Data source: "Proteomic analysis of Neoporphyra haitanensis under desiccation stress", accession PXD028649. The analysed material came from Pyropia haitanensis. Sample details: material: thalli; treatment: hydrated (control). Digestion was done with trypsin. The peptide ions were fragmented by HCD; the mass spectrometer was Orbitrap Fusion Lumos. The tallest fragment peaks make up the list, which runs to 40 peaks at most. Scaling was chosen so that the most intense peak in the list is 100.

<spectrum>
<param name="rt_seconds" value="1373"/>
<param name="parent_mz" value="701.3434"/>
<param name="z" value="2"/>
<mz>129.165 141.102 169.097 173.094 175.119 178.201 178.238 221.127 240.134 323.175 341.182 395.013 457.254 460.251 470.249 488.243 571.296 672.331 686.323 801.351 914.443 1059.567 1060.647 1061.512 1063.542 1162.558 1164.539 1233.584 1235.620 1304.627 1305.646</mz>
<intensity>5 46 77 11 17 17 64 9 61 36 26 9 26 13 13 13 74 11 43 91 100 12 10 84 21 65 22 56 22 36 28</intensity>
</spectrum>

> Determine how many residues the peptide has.
The peptide is 13 residues long.

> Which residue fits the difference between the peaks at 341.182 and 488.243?
gap=147.061; residue=phenylalanine (F); residue mass=147.068

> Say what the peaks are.
175.119: y1 +R, 457.254: y4 +PNA, 571.296: y5 +N, 686.323: y6 +D, 801.351: y7 +D, 914.443: y8 +I, 1061.512: y9 +F, 1162.558: y10 +T, 1233.584: y11 +A, 1304.627: y12 +A, 169.097: b2 +PA, 240.134: b3 +A, 341.182: b4 +T, 488.243: b5 +F, 323.175: b4-H2O, 470.249: b5-H2O, 141.102: a2, 173.094: AT internal

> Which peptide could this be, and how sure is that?
PAATFIDDNPNAR
Confidence in the match: near certain
Other contenders: none

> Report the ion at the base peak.
For m/z 914.443, the assignment is y8: the last 8 residues (IDDNPNAR), charge 1+.

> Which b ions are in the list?
b2, b3, b4 and b5.

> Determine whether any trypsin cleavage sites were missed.
None were missed.

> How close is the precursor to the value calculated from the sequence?
Calculated m/z 701.3415 implies an error of +2.7 ppm.